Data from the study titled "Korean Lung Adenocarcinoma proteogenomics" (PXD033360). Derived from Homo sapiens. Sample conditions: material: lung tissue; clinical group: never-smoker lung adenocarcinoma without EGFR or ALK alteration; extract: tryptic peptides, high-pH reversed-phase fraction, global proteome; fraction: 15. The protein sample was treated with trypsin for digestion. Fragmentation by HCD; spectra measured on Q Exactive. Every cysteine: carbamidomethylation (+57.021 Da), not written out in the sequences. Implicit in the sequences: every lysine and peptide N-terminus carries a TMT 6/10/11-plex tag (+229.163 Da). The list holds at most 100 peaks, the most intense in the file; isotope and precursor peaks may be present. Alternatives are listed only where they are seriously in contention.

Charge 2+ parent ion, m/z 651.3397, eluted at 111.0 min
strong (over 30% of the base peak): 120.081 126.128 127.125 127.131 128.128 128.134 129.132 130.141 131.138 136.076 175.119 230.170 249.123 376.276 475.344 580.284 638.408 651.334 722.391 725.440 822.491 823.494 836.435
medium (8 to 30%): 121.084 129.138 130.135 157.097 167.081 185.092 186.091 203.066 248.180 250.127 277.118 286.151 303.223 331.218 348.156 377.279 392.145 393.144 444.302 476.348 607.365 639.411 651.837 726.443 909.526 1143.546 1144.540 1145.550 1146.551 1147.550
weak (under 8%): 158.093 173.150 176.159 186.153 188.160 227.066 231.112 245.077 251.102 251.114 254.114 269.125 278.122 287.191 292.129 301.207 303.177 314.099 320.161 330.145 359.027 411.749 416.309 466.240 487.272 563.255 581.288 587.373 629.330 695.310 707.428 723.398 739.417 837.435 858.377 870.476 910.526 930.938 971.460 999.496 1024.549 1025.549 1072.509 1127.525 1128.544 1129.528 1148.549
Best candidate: TLYDNYQR - high, 99%
Modifications: only the fixed ones; Chemical formula: C55[13C]4H89N14[15N]O18; Monoisotopic mass: 1300.6615 Da; Precursor error: +2.6 ppm; Intensity explained: 49%; Backbone bonds with an ion: 7 of 7; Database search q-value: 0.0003; Source protein: Amyloid beta A4 precursor protein-binding family B member 1-interacting protein (APBB1IP, Q7Z5R6)
Identified fragments: 175.119 (y1); 303.177 (y2); 466.240 (y3); 580.284 (y4); 695.310 (y5); 348.156 (y5^2); 858.377 (y6); 971.460 (y7); 331.218 (b1); 444.302 (b2); 607.365 (b3); 722.391 (b4); 836.435 (b5); 999.496 (b6); 158.093 (y1-NH3); 286.151 (y2-NH3); 563.255 (y4-NH3); 303.223 (a1); 416.309 (a2); 651.334 (p^2); 136.076 (immonium Y); 230.170 (tag ion); 126.128 (reporter); 127.125 (reporter); 127.131 (reporter); 128.128 (reporter); 128.134 (reporter); 129.132 (reporter); 129.138 (reporter); 130.135 (reporter); 130.141 (reporter); 131.138 (reporter); 581.288 (y4 isotope); 651.837 (p^2 isotope); 723.398 (b4 isotope); 837.435 (b5 isotope)